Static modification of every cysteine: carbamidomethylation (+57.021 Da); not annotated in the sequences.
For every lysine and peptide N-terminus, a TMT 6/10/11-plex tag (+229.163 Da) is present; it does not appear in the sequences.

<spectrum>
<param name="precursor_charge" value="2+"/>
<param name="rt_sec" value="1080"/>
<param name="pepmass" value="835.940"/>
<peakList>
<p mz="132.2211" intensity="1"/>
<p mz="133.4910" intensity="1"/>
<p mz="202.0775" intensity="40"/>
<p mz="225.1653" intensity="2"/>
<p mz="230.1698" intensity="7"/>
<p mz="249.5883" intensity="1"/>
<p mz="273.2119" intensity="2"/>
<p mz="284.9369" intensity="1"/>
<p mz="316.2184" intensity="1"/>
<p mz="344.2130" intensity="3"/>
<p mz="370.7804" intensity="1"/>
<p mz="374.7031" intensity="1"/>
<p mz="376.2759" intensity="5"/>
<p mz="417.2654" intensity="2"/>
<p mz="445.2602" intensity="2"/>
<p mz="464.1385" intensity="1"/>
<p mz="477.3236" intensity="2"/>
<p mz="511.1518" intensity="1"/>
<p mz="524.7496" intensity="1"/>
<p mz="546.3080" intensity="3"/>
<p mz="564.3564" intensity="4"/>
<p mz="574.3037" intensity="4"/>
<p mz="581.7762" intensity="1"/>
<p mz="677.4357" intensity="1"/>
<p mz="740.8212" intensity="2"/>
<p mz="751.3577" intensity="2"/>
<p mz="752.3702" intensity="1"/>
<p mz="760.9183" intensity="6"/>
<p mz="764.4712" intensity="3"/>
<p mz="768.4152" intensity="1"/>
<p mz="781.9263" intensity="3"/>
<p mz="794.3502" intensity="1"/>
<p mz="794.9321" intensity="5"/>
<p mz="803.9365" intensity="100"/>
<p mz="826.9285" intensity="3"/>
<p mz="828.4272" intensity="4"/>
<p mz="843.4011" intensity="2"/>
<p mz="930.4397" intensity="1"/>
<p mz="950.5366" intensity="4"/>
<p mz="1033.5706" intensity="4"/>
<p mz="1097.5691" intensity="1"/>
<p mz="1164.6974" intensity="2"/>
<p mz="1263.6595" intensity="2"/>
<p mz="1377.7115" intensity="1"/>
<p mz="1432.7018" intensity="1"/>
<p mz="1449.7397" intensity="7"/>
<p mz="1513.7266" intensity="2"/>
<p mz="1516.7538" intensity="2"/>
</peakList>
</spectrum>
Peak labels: 376.2759 [y1 +K], 477.3236 [y2 +T], 564.3564 [y3 +S], 677.4357 [y4 +I], 764.4712 [y5 +S], 950.5366 [y7 +GE], 1097.5691 [y8 +M(ox)], 344.2130 [b1 +N], 445.2602 [b2 +T], 574.3037 [b3 +E], 1033.5706 [y8-CH4SO], 1263.6595 [y10-CH4SO], 843.4011 [b6-CH4SO], 930.4397 [b7-CH4SO], 316.2184 [a1], 417.2654 [a2], 546.3080 [a3], 803.9365 [precursor-CH4SO++], 826.9285 [precursor-H2O++], 230.1698 [intact tag]
Candidate peptides:
1. NTEM(ox)GESISTK (confidence 0.99)
Modifications: oxidation on M4 | Elemental formula: C63[13C]8H121N15[15N]2O26S | Monoisotopic mass: 1669.8598 Da | Intensity explained: 62% | Bonds covered: 9 of 10 | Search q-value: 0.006 | Measured neutral mass: 1669.865 Da | Stretches of unproven order: G5-E6

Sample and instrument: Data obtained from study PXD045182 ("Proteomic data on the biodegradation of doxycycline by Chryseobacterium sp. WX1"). Sample: Chryseobacterium sp. P567. Conditions of this sample: strain: WX1; material: cells; time: 24 h; medium: doxycycline degradation medium. Proteins were digested with trypsin. Instrument: Orbitrap Exploris 480 (fragmentation by HCD).